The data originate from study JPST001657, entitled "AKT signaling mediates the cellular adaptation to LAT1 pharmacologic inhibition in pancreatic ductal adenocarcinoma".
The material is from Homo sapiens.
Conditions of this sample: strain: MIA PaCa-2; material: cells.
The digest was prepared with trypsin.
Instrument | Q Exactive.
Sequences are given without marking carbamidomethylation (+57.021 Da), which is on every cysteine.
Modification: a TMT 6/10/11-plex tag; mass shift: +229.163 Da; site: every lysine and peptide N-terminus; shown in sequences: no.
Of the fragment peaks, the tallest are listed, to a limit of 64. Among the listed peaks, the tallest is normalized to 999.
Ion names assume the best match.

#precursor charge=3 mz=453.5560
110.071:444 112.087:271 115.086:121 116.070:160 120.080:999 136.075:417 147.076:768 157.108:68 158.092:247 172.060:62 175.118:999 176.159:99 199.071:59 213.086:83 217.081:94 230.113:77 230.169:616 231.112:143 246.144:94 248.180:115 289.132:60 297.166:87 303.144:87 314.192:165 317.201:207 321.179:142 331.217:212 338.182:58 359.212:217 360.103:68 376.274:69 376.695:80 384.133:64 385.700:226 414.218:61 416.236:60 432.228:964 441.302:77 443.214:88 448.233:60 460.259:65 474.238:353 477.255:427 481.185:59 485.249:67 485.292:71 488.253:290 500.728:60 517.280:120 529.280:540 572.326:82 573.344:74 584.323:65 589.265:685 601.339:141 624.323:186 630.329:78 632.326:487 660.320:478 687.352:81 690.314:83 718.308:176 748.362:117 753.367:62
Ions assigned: 175.12 [y1] | 331.22 [y2] | 321.18 [y4++] | 385.70 [y5++] | 443.21 [y6++] | 500.73 [y7++] | 359.21 [b1] | 474.24 [b2] | 589.27 [b3] | 718.31 [b4] | 157.11 [y1-H2O] | 158.09 [y1-NH3] | 314.19 [y2-NH3] | 477.26 [y3-NH3] | 624.32 [y4-NH3] | 753.37 [y5-NH3] | 376.70 [y5-H2O++] | 690.31 [a4] | 360.10 [int(DDE)] | 112.09 [immonium R-NH3] | 120.08 [immonium F] | 136.08 [immonium Y] | 230.17 [cleaved tag]
Likeliest peptide: EDDEFYRR
Posterior probability: 0.99
Chemical formula: C56[13C]4H88N15[15N]O20 | Calculated monoisotopic mass: 1357.6465 Da | Matched intensity: 49% | Species: Homo sapiens | Measured neutral mass: 1357.646 Da